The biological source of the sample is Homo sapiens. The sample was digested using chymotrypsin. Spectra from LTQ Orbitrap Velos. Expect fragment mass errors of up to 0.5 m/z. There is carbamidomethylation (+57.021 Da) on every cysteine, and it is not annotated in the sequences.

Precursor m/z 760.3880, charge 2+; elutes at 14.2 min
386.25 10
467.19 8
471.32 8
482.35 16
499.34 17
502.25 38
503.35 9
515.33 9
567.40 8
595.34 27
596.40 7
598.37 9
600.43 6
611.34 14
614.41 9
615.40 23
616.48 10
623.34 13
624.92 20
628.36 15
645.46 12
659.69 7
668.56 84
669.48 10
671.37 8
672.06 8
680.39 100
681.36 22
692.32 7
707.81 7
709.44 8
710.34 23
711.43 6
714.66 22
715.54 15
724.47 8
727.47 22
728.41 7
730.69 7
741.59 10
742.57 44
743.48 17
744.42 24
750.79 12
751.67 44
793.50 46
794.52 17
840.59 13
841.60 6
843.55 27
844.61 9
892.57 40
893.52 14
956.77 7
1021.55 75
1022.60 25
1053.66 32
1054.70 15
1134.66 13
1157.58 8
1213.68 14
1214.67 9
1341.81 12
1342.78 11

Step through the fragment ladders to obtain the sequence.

The precursor ion at m/z 760.3880 carries charge 2+, so its neutral mass is 1518.761 Da.

Stepping through the y ions from the C-terminus, beginning from water plus a proton (19.018):
y? 467.19: +448.17 = an unread stretch
y? 623.34: +156.15 = R
y? 680.39: +57.05 = G
y? 793.50: +113.11 = L/I
y? 892.57: +99.07 = V
y? 1021.55: +128.98 = E
y? 1134.66: +113.11 = L/I
Difference between MH+ and the last y ion: 385.11 = an unread stretch

The b ladder begins at 1.007 (a proton) and is read from the N-terminus:
b? 386.25: +385.24 = an unread stretch
b? 499.34: +113.09 = L/I
b? 628.36: +129.02 = E
b? 727.47: +99.11 = V
b? 840.59: +113.12 = L/I
b? 1053.66: +213.07 = a gap consistent with G + R, or N + V
b? 1213.68: +160.02 = C(+57.02)
b? 1341.81: +128.13 = K/Q
Subtract the last b ion from the whole peptide (MH+, less water): 159.95 = C(+57.02)

These steps get as far as [385.24]LEVLGRC(K/Q)C, leaving the gaps open. Each L may be isoleucine.

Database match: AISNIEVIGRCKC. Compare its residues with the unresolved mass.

AISN weighs 385.196, for the gap of 385.24.
Peptide mass: 1518.765 Da (calculated).

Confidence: almost certain
Marked peaks: y(3) = 467.19, y(4) = 623.34, y(5) = 680.39, y(6) = 793.50, y(7) = 892.57, y(8) = 1021.55, y(9) = 1134.66, y(10)++ = 624.92, y(11)++ = 668.56, b(4) = 386.25, b(5) = 499.34, b(6) = 628.36, b(7) = 727.47, b(8) = 840.59, b(10) = 1053.66, b(11) = 1213.68, b(12) = 1341.81, b(5)-NH3 = 482.35, b(6)-NH3 = 611.34, b(7)-H2O = 709.44, b(7)-NH3 = 710.34, a(5) = 471.32, a(6) = 600.43, prec-H2O++ = 751.67, y(5) isotope = 681.36, b(7)-NH3 isotope = 711.43, b(7) isotope = 728.41, y(6) isotope = 794.52, b(8) isotope = 841.60, y(7) isotope = 893.52, y(8) isotope = 1022.60, b(10) isotope = 1054.70, b(11) isotope = 1214.67, b(12) isotope = 1342.78